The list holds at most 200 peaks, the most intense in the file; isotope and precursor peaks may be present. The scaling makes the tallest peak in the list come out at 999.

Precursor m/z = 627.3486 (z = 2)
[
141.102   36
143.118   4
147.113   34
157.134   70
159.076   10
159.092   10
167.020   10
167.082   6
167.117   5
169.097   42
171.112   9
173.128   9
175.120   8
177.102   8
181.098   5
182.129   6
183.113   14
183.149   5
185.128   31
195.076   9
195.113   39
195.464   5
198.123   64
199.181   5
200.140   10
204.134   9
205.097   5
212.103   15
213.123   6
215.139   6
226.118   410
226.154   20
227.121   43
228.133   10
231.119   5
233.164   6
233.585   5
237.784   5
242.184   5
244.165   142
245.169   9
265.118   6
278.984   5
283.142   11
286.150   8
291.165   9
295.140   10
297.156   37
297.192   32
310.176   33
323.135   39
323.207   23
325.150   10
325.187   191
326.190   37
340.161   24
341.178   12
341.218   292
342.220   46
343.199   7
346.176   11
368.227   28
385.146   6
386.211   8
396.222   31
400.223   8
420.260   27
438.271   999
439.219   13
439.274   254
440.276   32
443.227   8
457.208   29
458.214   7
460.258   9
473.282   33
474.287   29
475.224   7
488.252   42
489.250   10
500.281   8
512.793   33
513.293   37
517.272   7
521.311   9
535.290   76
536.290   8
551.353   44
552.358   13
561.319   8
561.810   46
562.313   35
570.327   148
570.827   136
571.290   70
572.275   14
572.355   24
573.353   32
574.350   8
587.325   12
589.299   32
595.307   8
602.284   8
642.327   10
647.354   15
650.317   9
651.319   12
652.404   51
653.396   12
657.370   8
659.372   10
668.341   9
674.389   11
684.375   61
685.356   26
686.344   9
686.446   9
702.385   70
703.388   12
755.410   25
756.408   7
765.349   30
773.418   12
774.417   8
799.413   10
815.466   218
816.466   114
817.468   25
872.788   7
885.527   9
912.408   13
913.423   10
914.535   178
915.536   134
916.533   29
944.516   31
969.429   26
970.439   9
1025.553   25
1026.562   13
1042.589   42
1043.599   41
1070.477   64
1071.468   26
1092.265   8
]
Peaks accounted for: 147.113 -> y1 +K | 244.165 -> y2 +P | 341.218 -> y3 +P | 438.271 -> y4 +P | 551.353 -> y5 +I | 652.404 -> y6 +T | 815.466 -> y7 +Y | 914.535 -> y8 +V | 1042.589 -> y9 +Q | 570.327 -> y10(2+) +P | 212.103 -> b2 +[Carbamyl]-AP | 340.161 -> b3 +Q | 226.154 -> y2-18 | 323.207 -> y3-18 | 420.260 -> y4-18 | 512.793 -> y9-18(2+) | 561.319 -> y10-18(2+) | 561.810 -> y10-17(2+) | 323.135 -> b3-17 | 167.117 -> int PP-28 | 195.113 -> int PP | 198.123 -> int PQ-28 | 200.140 -> int QV-28 | 215.139 -> int TI | 226.118 -> int PQ | 228.133 -> int QV | 265.118 -> int YT | 325.187 -> int PQV | 488.252 -> int PQVY | 589.299 -> int PQVYT | 702.385 -> int PQVYTI | 227.121 -> int PQ iso1 | 245.169 -> y2 iso1 | 326.190 -> int PQV iso1 | 342.220 -> y3 iso1 | 439.274 -> y4 iso1 | 440.276 -> y4 iso2 | 513.293 -> y9-18(2+) iso1 | 552.358 -> y5 iso1 | 562.313 -> y10-17(2+) iso1 | 570.827 -> y10(2+) iso1 | 703.388 -> int PQVYTI iso1 | 816.466 -> y7 iso1 | 817.468 -> y7 iso2 | 915.536 -> y8 iso1 | 916.533 -> y8 iso2 | 1043.599 -> y9 iso1
Likeliest peptide: [Carbamyl]-APQVYTIPPPK, 0.85
Modifications: carbamylation on the N-terminus
Molecular formula: C59H92N14O16
Calculated monoisotopic mass: 1252.6816 Da
Explained intensity: 73%
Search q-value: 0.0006

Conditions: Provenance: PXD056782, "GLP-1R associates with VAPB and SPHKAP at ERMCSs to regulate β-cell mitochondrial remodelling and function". This sample is of Rattus norvegicus origin. Proteins were proteolysed with trypsin. Tandem mass spectra were obtained on Q Exactive by means of HCD fragmentation.